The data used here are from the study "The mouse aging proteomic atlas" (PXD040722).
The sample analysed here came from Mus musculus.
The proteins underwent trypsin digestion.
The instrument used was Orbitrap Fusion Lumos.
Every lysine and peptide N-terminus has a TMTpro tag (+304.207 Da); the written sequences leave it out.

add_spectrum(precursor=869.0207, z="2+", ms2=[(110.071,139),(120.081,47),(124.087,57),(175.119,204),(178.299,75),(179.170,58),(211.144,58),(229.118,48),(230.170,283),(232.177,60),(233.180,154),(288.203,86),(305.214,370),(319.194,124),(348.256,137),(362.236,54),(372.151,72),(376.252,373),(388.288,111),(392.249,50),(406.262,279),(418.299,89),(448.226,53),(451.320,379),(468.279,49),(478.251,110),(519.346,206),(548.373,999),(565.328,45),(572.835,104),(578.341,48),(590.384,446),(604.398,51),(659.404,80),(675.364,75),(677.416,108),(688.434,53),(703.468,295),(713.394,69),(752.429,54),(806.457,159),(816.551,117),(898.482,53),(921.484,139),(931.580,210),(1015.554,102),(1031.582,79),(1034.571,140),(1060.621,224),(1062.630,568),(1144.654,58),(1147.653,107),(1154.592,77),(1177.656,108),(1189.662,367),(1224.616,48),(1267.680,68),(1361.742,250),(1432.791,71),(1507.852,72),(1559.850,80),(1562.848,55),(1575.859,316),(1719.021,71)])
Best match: TLALLDEEPK
Confidence in the match: very high, 99%
Could also be: none
Modifications: only the fixed ones
Precursor mass error: +3.0 ppm
Share of listed intensity explained: 49%
Backbone bonds with an ion: 9 of 9
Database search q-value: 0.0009
Peak annotations:
int. LD: 229.12
whole tag: 305.21
b1: 406.26
y1: 451.32
b2: 519.35
y2: 548.37
y7-H2O++: 565.33
b3: 590.38
y3-H2O: 659.40
y3: 677.42
b4: 703.47
y4: 806.46
b5: 816.55
y5: 921.48
b6: 931.58
y6: 1034.57
b7: 1060.62
y7: 1147.65
b8: 1189.66